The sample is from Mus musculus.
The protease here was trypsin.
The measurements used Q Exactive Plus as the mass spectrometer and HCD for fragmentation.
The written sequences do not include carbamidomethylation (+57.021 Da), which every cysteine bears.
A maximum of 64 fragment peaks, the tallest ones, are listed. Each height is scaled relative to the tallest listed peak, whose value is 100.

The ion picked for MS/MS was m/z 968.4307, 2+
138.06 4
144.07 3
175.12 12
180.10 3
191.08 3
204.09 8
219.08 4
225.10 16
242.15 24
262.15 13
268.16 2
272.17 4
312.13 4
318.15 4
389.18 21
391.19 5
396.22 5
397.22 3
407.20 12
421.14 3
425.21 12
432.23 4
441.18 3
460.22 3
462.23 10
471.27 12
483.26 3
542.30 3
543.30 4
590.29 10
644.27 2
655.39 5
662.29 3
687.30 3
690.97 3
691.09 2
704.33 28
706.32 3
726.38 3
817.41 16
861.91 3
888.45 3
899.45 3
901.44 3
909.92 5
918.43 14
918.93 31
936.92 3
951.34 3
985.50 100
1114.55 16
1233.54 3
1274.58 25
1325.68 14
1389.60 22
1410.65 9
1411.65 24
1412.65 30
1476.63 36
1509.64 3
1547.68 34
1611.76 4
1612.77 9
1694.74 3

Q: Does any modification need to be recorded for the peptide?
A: Yes, namely oxidation on M4.

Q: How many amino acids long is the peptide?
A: Residues: 18.

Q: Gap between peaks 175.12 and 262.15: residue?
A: The spacing comes out at 87.03. That corresponds to serine (S), residue mass 87.03.

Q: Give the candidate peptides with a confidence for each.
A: AGIM(ox)ASDCEPALNQAESR
Estimated probability: 99%

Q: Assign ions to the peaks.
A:
| m/z | ion |
|---|---|
| 175.12 | y1 |
| 262.15 | y2 |
| 391.19 | y3 |
| 462.23 | y4 |
| 590.29 | y5 |
| 704.33 | y6 |
| 817.41 | y7 |
| 888.45 | y8 |
| 985.50 | y9 |
| 1114.55 | y10 |
| 1274.58 | y11 |
| 1389.60 | y12 |
| 1476.63 | y13 |
| 1547.68 | y14 |
| 242.15 | b3 |
| 389.18 | b4 |
| 460.22 | b5 |
| 662.29 | b7 |
| 951.34 | b9 |
| 687.30 | y6-NH3 |
| 396.22 | b5-CH4SO |
| 483.26 | b6-CH4SO |
| 644.27 | b7-H2O |
| 432.23 | a5 |
| 191.08 | internal-M(ox)A-CO |
| 219.08 | internal-M(ox)A |
| 318.15 | internal-GIM(ox) |
| 421.14 | internal-M(ox)ASD |

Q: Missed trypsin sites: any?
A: None were missed.

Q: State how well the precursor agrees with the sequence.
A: Using the theoretical m/z of 968.4304, one obtains an error of +0.3 ppm.